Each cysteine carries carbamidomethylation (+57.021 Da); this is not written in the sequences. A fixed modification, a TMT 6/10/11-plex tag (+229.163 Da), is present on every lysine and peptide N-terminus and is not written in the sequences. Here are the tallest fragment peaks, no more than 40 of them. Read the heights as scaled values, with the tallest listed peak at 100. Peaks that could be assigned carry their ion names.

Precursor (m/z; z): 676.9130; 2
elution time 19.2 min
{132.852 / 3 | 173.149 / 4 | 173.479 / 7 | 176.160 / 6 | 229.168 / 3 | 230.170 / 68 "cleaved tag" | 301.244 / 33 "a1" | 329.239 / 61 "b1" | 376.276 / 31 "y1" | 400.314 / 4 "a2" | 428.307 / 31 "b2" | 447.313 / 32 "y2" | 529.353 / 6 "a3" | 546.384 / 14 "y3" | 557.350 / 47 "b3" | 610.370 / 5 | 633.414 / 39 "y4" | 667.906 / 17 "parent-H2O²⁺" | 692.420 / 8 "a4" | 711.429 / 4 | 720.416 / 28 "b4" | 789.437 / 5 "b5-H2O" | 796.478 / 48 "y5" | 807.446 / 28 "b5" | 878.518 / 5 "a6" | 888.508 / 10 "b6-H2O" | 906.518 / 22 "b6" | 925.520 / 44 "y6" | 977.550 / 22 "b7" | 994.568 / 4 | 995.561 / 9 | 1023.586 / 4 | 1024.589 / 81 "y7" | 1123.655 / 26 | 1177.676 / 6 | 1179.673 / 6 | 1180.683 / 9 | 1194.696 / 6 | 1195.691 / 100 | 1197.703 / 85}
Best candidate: VVEYSVAK [very strong]
Chemical formula: C57[13C]8H107N11[15N]2O17 | Monoisotopic mass: 1351.8117 Da | Mass error: -0.2 ppm | Intensity explained: 71% | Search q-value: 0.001 | From protein: GTP-binding protein YPTC1 (YPTC1, Q39571) | Location: 130-137 | Protein's organism: Chlamydomonas reinhardtii | Order not shown by the fragments: none

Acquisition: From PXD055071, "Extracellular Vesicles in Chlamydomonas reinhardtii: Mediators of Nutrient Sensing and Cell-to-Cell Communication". Sample organism: Chlamydomonas reinhardtii. Cells grown in TAP or nitrogen-free TAP under continuous light at 25 °C; extracellular vesicles isolated from culture medium and proteins analysed by LC-MS/MS on an Orbitrap Fusion. Experimental condition: material: extracellular vesicles from culture medium. The digesting enzyme was trypsin. Fragmentation by HCD; spectra measured on Orbitrap Fusion.